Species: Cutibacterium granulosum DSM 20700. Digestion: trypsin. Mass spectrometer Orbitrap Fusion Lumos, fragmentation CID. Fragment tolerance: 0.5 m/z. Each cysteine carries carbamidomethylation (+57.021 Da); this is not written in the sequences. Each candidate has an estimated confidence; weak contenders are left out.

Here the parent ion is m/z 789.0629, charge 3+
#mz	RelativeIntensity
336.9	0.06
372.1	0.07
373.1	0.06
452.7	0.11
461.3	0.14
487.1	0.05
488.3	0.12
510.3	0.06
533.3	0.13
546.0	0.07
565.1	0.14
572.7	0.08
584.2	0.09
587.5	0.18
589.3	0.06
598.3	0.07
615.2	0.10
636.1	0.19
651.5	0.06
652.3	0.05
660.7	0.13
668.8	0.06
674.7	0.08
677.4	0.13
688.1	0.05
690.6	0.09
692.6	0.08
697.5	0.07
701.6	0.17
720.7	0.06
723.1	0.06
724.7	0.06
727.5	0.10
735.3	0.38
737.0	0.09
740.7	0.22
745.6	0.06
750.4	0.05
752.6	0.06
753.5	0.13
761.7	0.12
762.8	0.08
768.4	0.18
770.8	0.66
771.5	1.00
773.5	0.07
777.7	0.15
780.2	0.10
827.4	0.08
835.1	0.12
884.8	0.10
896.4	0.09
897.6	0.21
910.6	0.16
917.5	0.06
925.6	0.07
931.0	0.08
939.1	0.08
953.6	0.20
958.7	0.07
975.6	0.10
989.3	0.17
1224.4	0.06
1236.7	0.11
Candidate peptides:
1. RMEETGVAVRPGADAQVHAQDK (90%)
Modified residues: none
Formula: C97H161N33O34S
Theoretical neutral mass: 2364.1604 Da
Share of listed intensity explained: 26%
Bond coverage: 8 of 21
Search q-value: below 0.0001
Source protein: N5-carboxyaminoimidazole ribonucleotide synthase (purK, A0A9X5LV30)
Residues: 84-105
Species: Cutibacterium granulosum
Stretches of unproven order: R1-E4, T5-R10, P11-D14, A19-D21
Marked peaks: 372.1 -> y(3)-H2O | 461.3 -> y(4) | 598.3 -> y(5) | 735.3 -> b(14)++ | 740.7 -> b(21)+++ | 770.8 -> b(15)++ | 835.1 -> b(16)++ | 884.8 -> b(17)++ | 896.4 -> y(8) | 910.6 -> y(18)++ | 1236.7 -> y(12)